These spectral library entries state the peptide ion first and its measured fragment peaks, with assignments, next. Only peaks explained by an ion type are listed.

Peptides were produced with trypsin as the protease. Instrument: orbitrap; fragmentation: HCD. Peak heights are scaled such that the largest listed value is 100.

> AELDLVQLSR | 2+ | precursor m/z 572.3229
• 102.055 <37> <E immonium>
• 173.092 <76> <a2+>
• 175.119 <37> <y1+>
• 185.165 <10> <internal-LV-CO>
• 201.087 <100> <b2+>
• 201.124 <11> <internal-LS>
• 213.160 <11> <internal-LV>
• 262.153 <8> <y2+>
• 503.294 <43> <y4+>
• 602.362 <43> <y5+>
• 715.441 <34> <y6+>
• 830.470 <52> <y7+>
• 943.555 <49> <y8+>
Confidence: firm